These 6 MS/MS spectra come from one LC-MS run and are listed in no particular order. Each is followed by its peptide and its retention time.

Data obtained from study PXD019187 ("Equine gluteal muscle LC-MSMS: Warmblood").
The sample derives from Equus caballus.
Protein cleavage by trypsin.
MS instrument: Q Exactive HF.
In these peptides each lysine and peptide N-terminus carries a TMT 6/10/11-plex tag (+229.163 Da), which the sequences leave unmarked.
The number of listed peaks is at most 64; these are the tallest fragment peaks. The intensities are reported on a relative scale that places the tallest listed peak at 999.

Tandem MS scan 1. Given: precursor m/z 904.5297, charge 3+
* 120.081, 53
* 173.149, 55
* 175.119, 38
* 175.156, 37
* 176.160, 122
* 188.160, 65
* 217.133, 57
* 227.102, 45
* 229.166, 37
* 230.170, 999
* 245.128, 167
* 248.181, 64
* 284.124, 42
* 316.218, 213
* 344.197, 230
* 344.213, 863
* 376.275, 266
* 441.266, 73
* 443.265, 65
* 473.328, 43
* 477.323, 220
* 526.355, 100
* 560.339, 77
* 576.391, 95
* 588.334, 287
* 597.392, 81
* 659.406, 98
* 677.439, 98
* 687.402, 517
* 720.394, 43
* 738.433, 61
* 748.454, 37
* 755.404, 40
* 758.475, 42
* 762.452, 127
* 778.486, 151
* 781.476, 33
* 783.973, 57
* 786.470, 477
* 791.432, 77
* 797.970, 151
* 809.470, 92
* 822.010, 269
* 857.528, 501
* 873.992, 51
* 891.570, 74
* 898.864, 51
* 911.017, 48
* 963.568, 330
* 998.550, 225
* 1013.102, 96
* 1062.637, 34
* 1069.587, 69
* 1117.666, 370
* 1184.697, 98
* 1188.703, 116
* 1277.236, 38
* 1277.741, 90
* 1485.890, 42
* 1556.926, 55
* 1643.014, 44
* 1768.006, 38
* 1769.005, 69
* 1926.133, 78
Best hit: NPFVVPDAPKAPEITTVTK
ID confidence: very high
Marked peaks:
* 120.081, 53 [F immonium]
* 173.149, 55 [unknown]
* 175.119, 38 [unknown]
* 175.156, 37 [unknown]
* 176.160, 122 [unknown]
* 188.160, 65 [unknown]
* 217.133, 57 [int(PF-CO)]
* 227.102, 45 [int(PE)]
* 229.166, 37 [unknown]
* 230.170, 999 [cleaved tag]
* 245.128, 167 [int(PF)]
* 248.181, 64 [unknown]
* 284.124, 42 [int(PDA)]
* 316.218, 213 [a1]
* 344.197, 230 [int(PFV)]
* 344.213, 863 [b1]
* 376.275, 266 [y1]
* 441.266, 73 [b2]
* 443.265, 65 [int(PFVV)]
* 473.328, 43 [unknown]
* 477.323, 220 [y2]
* 526.355, 100 [int(APK)]
* 560.339, 77 [a3]
* 576.391, 95 [y3]
* 588.334, 287 [b3]
* 597.392, 81 [int(APKA)]
* 659.406, 98 [a4]
* 677.439, 98 [y4]
* 687.402, 517 [b4]
* 720.394, 43 [unknown]
* 738.433, 61 [int(PDAPK)]
* 748.454, 37 [unknown]
* 755.404, 40 [unknown]
* 758.475, 42 [a5]
* 762.452, 127 [b10^2]
* 778.486, 151 [y5]
* 781.476, 33 [unknown]
* 783.973, 57 [unknown]
* 786.470, 477 [b5]
* 791.432, 77 [unknown]
* 797.970, 151 [b11^2]
* 809.470, 92 [int(PDAPKA)]
* 822.010, 269 [y11^2]
* 857.528, 501 [y12^2]
* 873.992, 51 [unknown]
* 891.570, 74 [y6]
* 898.864, 51 [precursor-NH3^3]
* 911.017, 48 [b13^2]
* 963.568, 330 [y14^2]
* 998.550, 225 [b7]
* 1013.102, 96 [y15^2]
* 1062.637, 34 [y16^2]
* 1069.587, 69 [b8]
* 1117.666, 370 [y8]
* 1184.697, 98 [y18^2]
* 1188.703, 116 [y9]
* 1277.236, 38 [unknown]
* 1277.741, 90 [unknown]
* 1485.890, 42 [unknown]
* 1556.926, 55 [unknown]
* 1643.014, 44 [y11]
* 1768.006, 38 [unknown]
* 1769.005, 69 [unknown]
* 1926.133, 78 [y14]
Recorded at 71.8 min

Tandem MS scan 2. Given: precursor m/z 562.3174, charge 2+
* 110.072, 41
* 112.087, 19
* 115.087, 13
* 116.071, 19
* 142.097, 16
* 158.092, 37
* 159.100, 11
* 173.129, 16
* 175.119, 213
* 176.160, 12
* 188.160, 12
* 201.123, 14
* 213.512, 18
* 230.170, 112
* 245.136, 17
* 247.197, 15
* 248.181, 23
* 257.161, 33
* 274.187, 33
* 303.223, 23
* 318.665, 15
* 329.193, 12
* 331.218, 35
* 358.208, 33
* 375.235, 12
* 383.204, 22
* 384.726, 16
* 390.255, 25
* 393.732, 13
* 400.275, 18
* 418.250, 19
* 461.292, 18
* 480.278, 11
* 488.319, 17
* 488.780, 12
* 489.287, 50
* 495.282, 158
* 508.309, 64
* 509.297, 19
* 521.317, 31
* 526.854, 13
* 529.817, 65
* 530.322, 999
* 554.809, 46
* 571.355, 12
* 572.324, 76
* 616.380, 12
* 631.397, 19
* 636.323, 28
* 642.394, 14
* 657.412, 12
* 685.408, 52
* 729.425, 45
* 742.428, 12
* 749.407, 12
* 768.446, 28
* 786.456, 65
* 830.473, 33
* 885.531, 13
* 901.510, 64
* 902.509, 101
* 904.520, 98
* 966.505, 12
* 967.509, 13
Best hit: TSAM(+15.99)LTVR
ID confidence: very high
Marked peaks:
* 110.072, 41 [unknown]
* 112.087, 19 [R-NH3 immonium]
* 115.087, 13 [unknown]
* 116.071, 19 [unknown]
* 142.097, 16 [unknown]
* 158.092, 37 [y1-NH3]
* 159.100, 11 [unknown]
* 173.129, 16 [unknown]
* 175.119, 213 [y1]
* 176.160, 12 [unknown]
* 188.160, 12 [unknown]
* 201.123, 14 [unknown]
* 213.512, 18 [unknown]
* 230.170, 112 [cleaved tag]
* 245.136, 17 [unknown]
* 247.197, 15 [unknown]
* 248.181, 23 [unknown]
* 257.161, 33 [y2-NH3]
* 274.187, 33 [y2]
* 303.223, 23 [a1]
* 318.665, 15 [unknown]
* 329.193, 12 [unknown]
* 331.218, 35 [b1]
* 358.208, 33 [y3-NH3]
* 375.235, 12 [y3]
* 383.204, 22 [unknown]
* 384.726, 16 [unknown]
* 390.255, 25 [a2]
* 393.732, 13 [unknown]
* 400.275, 18 [unknown]
* 418.250, 19 [b2]
* 461.292, 18 [a3]
* 480.278, 11 [unknown]
* 488.319, 17 [y4]
* 488.780, 12 [unknown]
* 489.287, 50 [b3]
* 495.282, 158 [unknown]
* 508.309, 64 [unknown]
* 509.297, 19 [unknown]
* 521.317, 31 [unknown]
* 526.854, 13 [unknown]
* 529.817, 65 [unknown]
* 530.322, 999 [precursor-CH4SO^2]
* 554.809, 46 [unknown]
* 571.355, 12 [y5-CH4SO]
* 572.324, 76 [b4-CH4SO]
* 616.380, 12 [unknown]
* 631.397, 19 [unknown]
* 636.323, 28 [b4]
* 642.394, 14 [y6-CH4SO]
* 657.412, 12 [unknown]
* 685.408, 52 [b5-CH4SO]
* 729.425, 45 [y7-CH4SO]
* 742.428, 12 [unknown]
* 749.407, 12 [b5]
* 768.446, 28 [unknown]
* 786.456, 65 [b6-CH4SO]
* 830.473, 33 [unknown]
* 885.531, 13 [unknown]
* 901.510, 64 [unknown]
* 902.509, 101 [unknown]
* 904.520, 98 [unknown]
* 966.505, 12 [unknown]
* 967.509, 13 [unknown]
Recorded at 36.0 min

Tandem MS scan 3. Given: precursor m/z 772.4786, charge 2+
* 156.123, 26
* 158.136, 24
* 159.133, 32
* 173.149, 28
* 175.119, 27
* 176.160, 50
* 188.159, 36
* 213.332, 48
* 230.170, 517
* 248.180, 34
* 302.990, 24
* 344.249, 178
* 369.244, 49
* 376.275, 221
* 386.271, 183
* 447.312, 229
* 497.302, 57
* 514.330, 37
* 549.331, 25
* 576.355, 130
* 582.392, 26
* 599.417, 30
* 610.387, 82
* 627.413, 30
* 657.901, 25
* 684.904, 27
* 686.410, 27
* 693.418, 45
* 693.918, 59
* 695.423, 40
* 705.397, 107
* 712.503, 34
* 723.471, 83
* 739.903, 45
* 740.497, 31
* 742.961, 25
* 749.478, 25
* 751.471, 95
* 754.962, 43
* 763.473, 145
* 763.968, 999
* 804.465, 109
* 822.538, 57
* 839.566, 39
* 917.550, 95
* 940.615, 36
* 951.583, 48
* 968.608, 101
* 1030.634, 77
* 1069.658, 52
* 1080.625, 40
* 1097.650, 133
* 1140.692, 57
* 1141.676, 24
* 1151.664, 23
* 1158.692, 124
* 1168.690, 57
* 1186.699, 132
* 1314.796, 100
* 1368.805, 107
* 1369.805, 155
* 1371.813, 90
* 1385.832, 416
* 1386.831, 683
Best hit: RQIIVEEAK
ID confidence: very high
Marked peaks:
* 156.123, 26 [unknown]
* 158.136, 24 [unknown]
* 159.133, 32 [unknown]
* 173.149, 28 [unknown]
* 175.119, 27 [unknown]
* 176.160, 50 [unknown]
* 188.159, 36 [unknown]
* 213.332, 48 [unknown]
* 230.170, 517 [cleaved tag]
* 248.180, 34 [unknown]
* 302.990, 24 [unknown]
* 344.249, 178 [unknown]
* 369.244, 49 [unknown]
* 376.275, 221 [y1]
* 386.271, 183 [b1]
* 447.312, 229 [y2]
* 497.302, 57 [b2-NH3]
* 514.330, 37 [b2]
* 549.331, 25 [b7^2]
* 576.355, 130 [y3]
* 582.392, 26 [unknown]
* 599.417, 30 [a3]
* 610.387, 82 [b3-NH3]
* 627.413, 30 [b3]
* 657.901, 25 [unknown]
* 684.904, 27 [unknown]
* 686.410, 27 [unknown]
* 693.418, 45 [unknown]
* 693.918, 59 [unknown]
* 695.423, 40 [unknown]
* 705.397, 107 [y4]
* 712.503, 34 [a4]
* 723.471, 83 [b4-NH3]
* 739.903, 45 [unknown]
* 740.497, 31 [b4]
* 742.961, 25 [unknown]
* 749.478, 25 [unknown]
* 751.471, 95 [unknown]
* 754.962, 43 [unknown]
* 763.473, 145 [precursor-H2O^2]
* 763.968, 999 [precursor-NH3^2]
* 804.465, 109 [y5]
* 822.538, 57 [b5-NH3]
* 839.566, 39 [b5]
* 917.550, 95 [y6]
* 940.615, 36 [a6]
* 951.583, 48 [b6-NH3]
* 968.608, 101 [b6]
* 1030.634, 77 [y7]
* 1069.658, 52 [a7]
* 1080.625, 40 [b7-NH3]
* 1097.650, 133 [b7]
* 1140.692, 57 [y8-H2O]
* 1141.676, 24 [unknown]
* 1151.664, 23 [b8-NH3]
* 1158.692, 124 [y8]
* 1168.690, 57 [b8]
* 1186.699, 132 [unknown]
* 1314.796, 100 [unknown]
* 1368.805, 107 [unknown]
* 1369.805, 155 [unknown]
* 1371.813, 90 [unknown]
* 1385.832, 416 [unknown]
* 1386.831, 683 [unknown]
Recorded at 41.4 min

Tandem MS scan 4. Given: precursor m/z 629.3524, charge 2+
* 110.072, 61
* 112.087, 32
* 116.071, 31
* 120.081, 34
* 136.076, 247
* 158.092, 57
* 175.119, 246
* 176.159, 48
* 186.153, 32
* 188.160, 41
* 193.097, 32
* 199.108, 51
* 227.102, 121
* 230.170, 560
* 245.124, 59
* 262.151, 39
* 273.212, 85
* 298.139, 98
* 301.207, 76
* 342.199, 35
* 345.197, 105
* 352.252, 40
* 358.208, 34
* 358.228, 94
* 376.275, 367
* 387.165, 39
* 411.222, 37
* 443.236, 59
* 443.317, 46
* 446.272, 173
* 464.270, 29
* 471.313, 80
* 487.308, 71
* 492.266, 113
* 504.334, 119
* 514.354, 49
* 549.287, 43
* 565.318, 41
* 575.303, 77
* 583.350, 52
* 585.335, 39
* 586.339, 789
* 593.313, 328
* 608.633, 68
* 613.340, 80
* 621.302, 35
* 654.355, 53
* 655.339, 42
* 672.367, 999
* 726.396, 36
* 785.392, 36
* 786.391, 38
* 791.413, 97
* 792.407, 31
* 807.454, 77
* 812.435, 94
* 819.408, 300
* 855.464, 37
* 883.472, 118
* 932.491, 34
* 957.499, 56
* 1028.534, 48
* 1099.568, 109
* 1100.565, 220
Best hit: AGLDPEALSR
ID confidence: very high
Marked peaks:
* 110.072, 61 [unknown]
* 112.087, 32 [R-NH3 immonium]
* 116.071, 31 [unknown]
* 120.081, 34 [unknown]
* 136.076, 247 [unknown]
* 158.092, 57 [y1-NH3]
* 175.119, 246 [y1]
* 176.159, 48 [unknown]
* 186.153, 32 [unknown]
* 188.160, 41 [unknown]
* 193.097, 32 [unknown]
* 199.108, 51 [int(PE-CO)]
* 227.102, 121 [int(PE)]
* 230.170, 560 [cleaved tag]
* 245.124, 59 [y2-NH3]
* 262.151, 39 [y2]
* 273.212, 85 [a1]
* 298.139, 98 [int(PEA)]
* 301.207, 76 [b1]
* 342.199, 35 [unknown]
* 345.197, 105 [unknown]
* 352.252, 40 [unknown]
* 358.208, 34 [y3-NH3]
* 358.228, 94 [b2]
* 376.275, 367 [unknown]
* 387.165, 39 [unknown]
* 411.222, 37 [int(PEAL)]
* 443.236, 59 [unknown]
* 443.317, 46 [a3]
* 446.272, 173 [y4]
* 464.270, 29 [unknown]
* 471.313, 80 [b3]
* 487.308, 71 [unknown]
* 492.266, 113 [unknown]
* 504.334, 119 [unknown]
* 514.354, 49 [unknown]
* 549.287, 43 [unknown]
* 565.318, 41 [unknown]
* 575.303, 77 [unknown]
* 583.350, 52 [unknown]
* 585.335, 39 [unknown]
* 586.339, 789 [b4]
* 593.313, 328 [unknown]
* 608.633, 68 [unknown]
* 613.340, 80 [unknown]
* 621.302, 35 [unknown]
* 654.355, 53 [y6-H2O]
* 655.339, 42 [y6-NH3]
* 672.367, 999 [y6]
* 726.396, 36 [unknown]
* 785.392, 36 [unknown]
* 786.391, 38 [unknown]
* 791.413, 97 [unknown]
* 792.407, 31 [unknown]
* 807.454, 77 [unknown]
* 812.435, 94 [b6]
* 819.408, 300 [unknown]
* 855.464, 37 [unknown]
* 883.472, 118 [b7]
* 932.491, 34 [unknown]
* 957.499, 56 [y9]
* 1028.534, 48 [unknown]
* 1099.568, 109 [unknown]
* 1100.565, 220 [unknown]
Recorded at 53.9 min

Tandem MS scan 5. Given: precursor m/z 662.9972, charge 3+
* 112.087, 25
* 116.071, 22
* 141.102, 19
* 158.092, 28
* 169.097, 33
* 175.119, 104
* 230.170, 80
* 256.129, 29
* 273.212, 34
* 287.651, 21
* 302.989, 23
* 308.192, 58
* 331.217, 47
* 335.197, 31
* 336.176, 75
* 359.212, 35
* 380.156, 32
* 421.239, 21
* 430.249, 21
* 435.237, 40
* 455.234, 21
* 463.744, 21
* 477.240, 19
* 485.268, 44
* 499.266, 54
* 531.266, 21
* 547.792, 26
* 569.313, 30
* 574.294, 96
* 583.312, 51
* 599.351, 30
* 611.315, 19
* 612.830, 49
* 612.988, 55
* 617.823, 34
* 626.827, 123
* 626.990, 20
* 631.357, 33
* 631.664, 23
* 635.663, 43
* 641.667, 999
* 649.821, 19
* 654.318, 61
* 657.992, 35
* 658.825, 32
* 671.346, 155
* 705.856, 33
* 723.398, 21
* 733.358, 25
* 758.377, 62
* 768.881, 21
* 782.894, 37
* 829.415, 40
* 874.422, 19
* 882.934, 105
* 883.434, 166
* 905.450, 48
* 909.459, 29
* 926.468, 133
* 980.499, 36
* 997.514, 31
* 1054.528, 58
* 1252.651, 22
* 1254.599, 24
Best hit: EAM(+15.99)RAEGAPASPPGSGTR
ID confidence: very high
Marked peaks:
* 112.087, 25 [R-NH3 immonium]
* 116.071, 22 [unknown]
* 141.102, 19 [unknown]
* 158.092, 28 [y1-NH3]
* 169.097, 33 [unknown]
* 175.119, 104 [y1]
* 230.170, 80 [cleaved tag]
* 256.129, 29 [int(PAS)]
* 273.212, 34 [unknown]
* 287.651, 21 [y6^2]
* 302.989, 23 [unknown]
* 308.192, 58 [unknown]
* 331.217, 47 [a1]
* 335.197, 31 [unknown]
* 336.176, 75 [y7^2]
* 359.212, 35 [b1]
* 380.156, 32 [unknown]
* 421.239, 21 [unknown]
* 430.249, 21 [b2]
* 435.237, 40 [unknown]
* 455.234, 21 [unknown]
* 463.744, 21 [unknown]
* 477.240, 19 [y5]
* 485.268, 44 [unknown]
* 499.266, 54 [unknown]
* 531.266, 21 [b8^2]
* 547.792, 26 [unknown]
* 569.313, 30 [unknown]
* 574.294, 96 [y6]
* 583.312, 51 [unknown]
* 599.351, 30 [unknown]
* 611.315, 19 [unknown]
* 612.830, 49 [unknown]
* 612.988, 55 [unknown]
* 617.823, 34 [unknown]
* 626.827, 123 [unknown]
* 626.990, 20 [unknown]
* 631.357, 33 [unknown]
* 631.664, 23 [unknown]
* 635.663, 43 [unknown]
* 641.667, 999 [precursor-CH4SO^3]
* 649.821, 19 [b11-H2O^2]
* 654.318, 61 [y7-NH3]
* 657.992, 35 [unknown]
* 658.825, 32 [b11^2]
* 671.346, 155 [y7]
* 705.856, 33 [y15^2]
* 723.398, 21 [unknown]
* 733.358, 25 [unknown]
* 758.377, 62 [y8]
* 768.881, 21 [unknown]
* 782.894, 37 [unknown]
* 829.415, 40 [y9]
* 874.422, 19 [unknown]
* 882.934, 105 [unknown]
* 883.434, 166 [unknown]
* 905.450, 48 [unknown]
* 909.459, 29 [unknown]
* 926.468, 133 [y10]
* 980.499, 36 [unknown]
* 997.514, 31 [unknown]
* 1054.528, 58 [y12]
* 1252.651, 22 [b11-CH4SO]
* 1254.599, 24 [y14]
Recorded at 26.4 min

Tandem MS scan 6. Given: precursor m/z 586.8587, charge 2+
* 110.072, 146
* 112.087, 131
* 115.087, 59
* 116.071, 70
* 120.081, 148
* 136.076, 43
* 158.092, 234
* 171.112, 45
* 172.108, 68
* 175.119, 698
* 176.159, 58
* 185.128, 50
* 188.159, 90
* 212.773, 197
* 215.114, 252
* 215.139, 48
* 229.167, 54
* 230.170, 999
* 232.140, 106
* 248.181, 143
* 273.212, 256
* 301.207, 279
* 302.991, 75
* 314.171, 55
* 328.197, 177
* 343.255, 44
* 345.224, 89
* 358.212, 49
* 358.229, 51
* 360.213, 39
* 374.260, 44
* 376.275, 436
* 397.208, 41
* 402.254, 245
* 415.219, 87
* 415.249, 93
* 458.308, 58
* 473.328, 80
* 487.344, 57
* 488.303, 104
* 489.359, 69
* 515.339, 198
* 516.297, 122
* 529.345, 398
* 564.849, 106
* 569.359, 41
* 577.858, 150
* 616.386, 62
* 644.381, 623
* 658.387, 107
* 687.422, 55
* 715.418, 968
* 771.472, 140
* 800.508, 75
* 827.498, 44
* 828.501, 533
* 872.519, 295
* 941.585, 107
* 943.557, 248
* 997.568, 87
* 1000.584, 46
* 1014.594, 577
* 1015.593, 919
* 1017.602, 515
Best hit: ATLEALLGR
ID confidence: very high
Marked peaks:
* 110.072, 146 [unknown]
* 112.087, 131 [R-NH3 immonium]
* 115.087, 59 [unknown]
* 116.071, 70 [unknown]
* 120.081, 148 [unknown]
* 136.076, 43 [unknown]
* 158.092, 234 [y1-NH3]
* 171.112, 45 [int(LG)]
* 172.108, 68 [unknown]
* 175.119, 698 [y1]
* 176.159, 58 [unknown]
* 185.128, 50 [int(AL)]
* 188.159, 90 [unknown]
* 212.773, 197 [unknown]
* 215.114, 252 [y2-NH3]
* 215.139, 48 [int(TL)]
* 229.167, 54 [unknown]
* 230.170, 999 [cleaved tag]
* 232.140, 106 [y2]
* 248.181, 143 [unknown]
* 273.212, 256 [a1]
* 301.207, 279 [b1]
* 302.991, 75 [unknown]
* 314.171, 55 [int(LEA)]
* 328.197, 177 [y3-NH3]
* 343.255, 44 [unknown]
* 345.224, 89 [y3]
* 358.212, 49 [unknown]
* 358.229, 51 [unknown]
* 360.213, 39 [unknown]
* 374.260, 44 [a2]
* 376.275, 436 [unknown]
* 397.208, 41 [unknown]
* 402.254, 245 [b2]
* 415.219, 87 [int(TLEA)]
* 415.249, 93 [unknown]
* 458.308, 58 [y4]
* 473.328, 80 [unknown]
* 487.344, 57 [a3]
* 488.303, 104 [unknown]
* 489.359, 69 [unknown]
* 515.339, 198 [b3]
* 516.297, 122 [unknown]
* 529.345, 398 [y5]
* 564.849, 106 [unknown]
* 569.359, 41 [unknown]
* 577.858, 150 [precursor-H2O^2]
* 616.386, 62 [a4]
* 644.381, 623 [b4]
* 658.387, 107 [y6]
* 687.422, 55 [a5]
* 715.418, 968 [b5]
* 771.472, 140 [y7]
* 800.508, 75 [a6]
* 827.498, 44 [unknown]
* 828.501, 533 [b6]
* 872.519, 295 [y8]
* 941.585, 107 [b7]
* 943.557, 248 [unknown]
* 997.568, 87 [unknown]
* 1000.584, 46 [unknown]
* 1014.594, 577 [unknown]
* 1015.593, 919 [unknown]
* 1017.602, 515 [unknown]
Recorded at 76.4 min